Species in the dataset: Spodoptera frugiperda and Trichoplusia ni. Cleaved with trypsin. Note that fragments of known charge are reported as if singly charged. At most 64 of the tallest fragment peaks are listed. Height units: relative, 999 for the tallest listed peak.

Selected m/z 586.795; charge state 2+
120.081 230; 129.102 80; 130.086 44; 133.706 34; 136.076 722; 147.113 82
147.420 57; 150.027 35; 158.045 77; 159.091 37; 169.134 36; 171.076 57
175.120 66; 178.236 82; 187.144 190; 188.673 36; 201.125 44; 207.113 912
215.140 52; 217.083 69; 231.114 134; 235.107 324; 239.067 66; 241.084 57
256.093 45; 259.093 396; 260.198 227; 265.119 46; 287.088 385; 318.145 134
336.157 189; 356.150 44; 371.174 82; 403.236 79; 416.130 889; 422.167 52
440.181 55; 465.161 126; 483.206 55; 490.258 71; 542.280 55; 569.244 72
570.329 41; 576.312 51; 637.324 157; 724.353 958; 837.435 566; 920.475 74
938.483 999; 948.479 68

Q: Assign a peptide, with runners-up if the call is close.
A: AYTLSFN(deam)DLK (fairly confident)

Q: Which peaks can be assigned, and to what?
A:
y1 147.113
y2 260.198
y4 490.258
y5 637.324
y6 724.353
y7 837.435
y8 938.483
b2 235.107
b3 336.157
y1-H2O 129.102
y1-NH3 130.086
y8-H2O 920.475
y9-H2O++ 542.280
b3-H2O 318.145
a2 207.113
internal TL-CO 187.144
internal LS 201.125
internal TL 215.140
internal YT 265.119
internal SFN(deam)D 465.161
imm(F) 120.081
imm(Y) 136.076

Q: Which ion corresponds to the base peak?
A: At m/z 938.483: y8, corresponding to the last 8 residues (TLSFNDLK), charge 1+.